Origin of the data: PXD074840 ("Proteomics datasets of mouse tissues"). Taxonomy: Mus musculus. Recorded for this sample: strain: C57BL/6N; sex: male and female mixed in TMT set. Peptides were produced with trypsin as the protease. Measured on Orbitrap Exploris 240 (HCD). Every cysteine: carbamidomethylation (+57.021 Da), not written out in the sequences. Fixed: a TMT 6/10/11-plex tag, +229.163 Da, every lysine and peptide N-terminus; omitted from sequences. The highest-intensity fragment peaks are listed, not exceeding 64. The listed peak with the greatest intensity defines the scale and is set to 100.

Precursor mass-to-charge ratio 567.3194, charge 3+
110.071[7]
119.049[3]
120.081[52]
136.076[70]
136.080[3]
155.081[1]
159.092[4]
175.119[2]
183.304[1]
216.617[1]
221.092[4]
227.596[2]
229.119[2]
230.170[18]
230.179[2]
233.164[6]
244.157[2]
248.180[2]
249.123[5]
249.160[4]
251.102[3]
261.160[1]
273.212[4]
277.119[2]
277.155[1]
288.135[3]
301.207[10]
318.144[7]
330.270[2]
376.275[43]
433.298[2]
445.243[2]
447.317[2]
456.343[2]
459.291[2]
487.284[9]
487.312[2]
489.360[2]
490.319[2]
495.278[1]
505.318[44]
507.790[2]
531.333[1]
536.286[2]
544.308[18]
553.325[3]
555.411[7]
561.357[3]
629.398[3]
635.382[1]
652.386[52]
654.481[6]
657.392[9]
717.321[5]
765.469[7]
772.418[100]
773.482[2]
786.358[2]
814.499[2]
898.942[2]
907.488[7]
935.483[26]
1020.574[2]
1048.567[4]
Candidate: AWGLDYLFEK (high)
Modified residues: only the fixed ones | Elemental formula: C77[13C]8H124N14[15N]2O20 | Precursor mass error: -1.4 ppm | Intensity explained: 85% | Backbone bonds with an ion: 9 of 9 | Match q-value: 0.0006 | From protein: Thiopurine S-methyltransferase (Tpmt, O55060) | Neutral mass: 1698.936 Da | Order not shown by the fragments: none
Ion assignments:
| m/z | ion |
|---|---|
| 772.418 | b5 |
| 136.076 | imm Y |
| 652.386 | y3 |
| 120.081 | imm F |
| 505.318 | y2 |
| 376.275 | y1 |
| 935.483 | b6 |
| 544.308 | b3 |
| 230.170 | whole tag |
| 301.207 | b1 |
| 657.392 | b4 |
| 487.284 | b2 |
| 907.488 | a6 |
| 765.469 | y4 |
| 233.164 | int(LF-28) |
| 249.123 | int(FE-28) |
| 273.212 | a1 |
| 249.160 | int(YL-28) |
| 1048.567 | b7 |
| 159.092 | imm W |
| 629.398 | a4 |
| 277.119 | int(FE) |
| 229.119 | int(LD) |
| 487.312 | y2-18 |
| 1020.574 | a7 |
| 459.291 | a2 |
| 244.157 | y2-18^2+ |
| 261.160 | int(LF) |
| 277.155 | int(YL) |